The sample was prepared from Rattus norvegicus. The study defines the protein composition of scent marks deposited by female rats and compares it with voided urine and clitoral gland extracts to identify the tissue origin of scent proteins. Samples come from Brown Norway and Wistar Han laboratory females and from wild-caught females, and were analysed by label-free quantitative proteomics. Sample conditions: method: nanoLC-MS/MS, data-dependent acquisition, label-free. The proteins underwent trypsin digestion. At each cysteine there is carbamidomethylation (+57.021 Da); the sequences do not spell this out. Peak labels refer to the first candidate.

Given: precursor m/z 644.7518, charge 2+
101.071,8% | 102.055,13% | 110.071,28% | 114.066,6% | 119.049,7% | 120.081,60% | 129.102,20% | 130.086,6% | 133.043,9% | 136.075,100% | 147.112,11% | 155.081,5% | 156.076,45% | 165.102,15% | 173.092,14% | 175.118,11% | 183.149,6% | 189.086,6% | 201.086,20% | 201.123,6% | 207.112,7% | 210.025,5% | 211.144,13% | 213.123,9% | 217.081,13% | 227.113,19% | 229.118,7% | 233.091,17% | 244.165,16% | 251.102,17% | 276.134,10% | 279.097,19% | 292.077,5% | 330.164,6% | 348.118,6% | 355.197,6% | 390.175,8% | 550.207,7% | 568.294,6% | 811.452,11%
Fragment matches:
156.076,y1 +H
227.113,y2 +A
390.175,y3 +Y
550.207,y4 +C
279.097,b2 +YD
348.118,b3-H2O
251.102,a2
189.086,internal SE-CO
217.081,internal SE
292.077,internal MC
330.164,internal SEL
102.055,imm E
110.071,imm H
133.043,imm C(cam)
136.075,imm Y
Best match: YDSELMCYAH
Estimated probability: 99%
Other candidates: nothing close
PTMs: only the fixed ones
Formula: C55H77N13O19S2
Share of listed intensity explained: 50%
Backbone bonds with an ion: 5 of 9
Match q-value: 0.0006
Termini: one end was not made by the enzyme